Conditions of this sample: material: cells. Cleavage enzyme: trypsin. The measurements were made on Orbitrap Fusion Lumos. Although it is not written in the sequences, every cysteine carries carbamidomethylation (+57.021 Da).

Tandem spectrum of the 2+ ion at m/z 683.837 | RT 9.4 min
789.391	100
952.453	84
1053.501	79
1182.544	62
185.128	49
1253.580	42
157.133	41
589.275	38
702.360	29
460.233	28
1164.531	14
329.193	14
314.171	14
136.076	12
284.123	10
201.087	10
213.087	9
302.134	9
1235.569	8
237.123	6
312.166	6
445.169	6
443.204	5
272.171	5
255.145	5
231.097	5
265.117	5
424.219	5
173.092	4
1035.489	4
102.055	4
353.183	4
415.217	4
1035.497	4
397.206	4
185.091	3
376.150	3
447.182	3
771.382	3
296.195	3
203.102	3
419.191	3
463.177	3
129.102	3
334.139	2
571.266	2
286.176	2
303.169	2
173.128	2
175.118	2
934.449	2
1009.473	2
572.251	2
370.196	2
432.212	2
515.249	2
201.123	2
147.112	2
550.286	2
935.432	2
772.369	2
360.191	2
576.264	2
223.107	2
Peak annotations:
  175.12 y1 +R
  272.17 y2 +P
  329.19 y3 +G
  460.23 y4 +M
  589.28 y5 +E
  702.36 y6 +I
  789.39 y7 +S
  952.45 y8 +Y
  1053.50 y9 +T
  1182.54 y10 +E
  1253.58 y11 +A
  185.13 b2 +IA
  314.17 b3 +E
  415.22 b4 +T
  255.15 y2-NH3
  312.17 y3-NH3
  443.20 y4-NH3
  571.27 y5-H2O
  572.25 y5-NH3
  771.38 y7-H2O
  772.37 y7-NH3
  934.45 y8-H2O
  935.43 y8-NH3
  1035.49 y9-H2O
  1164.53 y10-H2O
  1235.57 y11-H2O
  397.21 b4-H2O
  157.13 a2
  286.18 a3
  173.09 AE-CO internal
  173.13 SI-CO internal
  201.09 AE internal
  201.12 SI internal
  203.10 ET-CO internal
  213.09 ET-H2O internal
  231.10 ET internal
  237.12 TY-CO internal
  265.12 TY internal
  284.12 AET-H2O internal
  302.13 AET internal
  102.06 immonium E
  136.08 immonium Y
Call: IAETYSIEMGPR, 99%
Explained intensity: 93%; Cleavages seen: 11 of 11; Observed mass: 1365.659 Da